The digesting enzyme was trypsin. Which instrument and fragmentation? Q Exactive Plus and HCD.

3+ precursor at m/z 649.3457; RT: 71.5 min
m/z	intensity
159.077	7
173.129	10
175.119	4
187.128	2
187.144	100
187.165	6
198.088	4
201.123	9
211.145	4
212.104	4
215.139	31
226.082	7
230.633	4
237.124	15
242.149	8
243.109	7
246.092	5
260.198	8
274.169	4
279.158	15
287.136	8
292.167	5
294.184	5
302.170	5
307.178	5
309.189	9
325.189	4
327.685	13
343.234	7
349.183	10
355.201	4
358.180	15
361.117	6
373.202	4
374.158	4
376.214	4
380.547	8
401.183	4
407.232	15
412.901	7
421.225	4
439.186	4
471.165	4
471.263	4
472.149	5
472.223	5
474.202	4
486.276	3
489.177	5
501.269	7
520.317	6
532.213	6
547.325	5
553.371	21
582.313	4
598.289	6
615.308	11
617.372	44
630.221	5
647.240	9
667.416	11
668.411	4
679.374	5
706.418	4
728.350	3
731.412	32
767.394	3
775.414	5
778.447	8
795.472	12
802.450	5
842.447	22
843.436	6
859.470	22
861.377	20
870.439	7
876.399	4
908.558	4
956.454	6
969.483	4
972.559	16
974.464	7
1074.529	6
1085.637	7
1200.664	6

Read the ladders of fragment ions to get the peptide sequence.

Precursor: m/z 649.3457; charge: 3+; neutral mass: 1945.015 Da.

For the y series, read from the C-terminus and start from water plus a proton (19.018):
y2 260.198: +241.180 = a gap consistent with K + L/I
y3 407.232: +147.034 = M(+15.99)
y4 520.317: +113.085 = L/I
y5 617.372: +97.055 = P
y6 731.412: +114.040 = N
y7 859.470: +128.058 = Q
y8 972.559: +113.089 = L/I
y9 1085.637: +113.078 = L/I
y10 1200.664: +115.027 = D
Last y ion to MH+: 745.36 = a gap (residues unknown)

b ions: N-terminus first, starting mass one proton (1.007):
b2 215.139: +214.132 = a gap consistent with L/I + T
b3 302.170: +87.031 = S
b5 501.269: +199.099 = a gap consistent with A + Q
b6 615.308: +114.039 = N
b8 861.377: +246.069 = a gap consistent with D + M
b9 974.464: +113.087 = L/I

Across the two ladders, b 615.308 to the complement of y 1200.664: 131.06 = M

Putting the steps together: {214.132}S{199.099}NMDLLQNPLM(+15.99){241.180}. This is not a full sequence. Mass does not tell L from I, so L stands for either.

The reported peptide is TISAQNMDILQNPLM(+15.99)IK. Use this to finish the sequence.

214.132: TI, 214.132 by calculation
199.099: AQ, 199.096 by calculation
241.180: IK, 241.179 by calculation
Whole peptide: calculated 1945.001 Da, measured 1945.015.

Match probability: 99%
Fragment ions: {"159.08": "internal-SA", "173.13": "internal-IS-28", "187.14": "a2", "201.12": "internal-IS", "211.15": "internal-PL", "212.10": "internal-NP", "215.14": "b2", "242.15": "internal-LQ", "243.11": "internal-QN", "246.09": "internal-NM", "260.20": "y2", "287.14": "internal-SAQ", "302.17": "b3", "309.19": "y5^2+", "325.19": "internal-NPL", "343.23": "y3-64", "355.20": "b4-18", "358.18": "internal-PLM(+15.99)", "361.12": "internal-NMD", "407.23": "y3", "471.26": "internal-PLM(+15.99)I", "472.22": "internal-NPLM(+15.99)", "474.20": "internal-NMDI", "489.18": "internal-QNMD", "501.27": "b5", "520.32": "y4", "553.37": "y5-64", "598.29": "b6-17", "615.31": "b6", "617.37": "y5", "667.42": "y6-64", "728.35": "b7-18", "731.41": "y6", "795.47": "y7-64", "842.45": "y7-17", "859.47": "y7", "861.38": "b8", "908.56": "y8-64", "956.45": "b9-18", "972.56": "y8", "974.46": "b9", "1085.64": "y9", "1200.66": "y10"}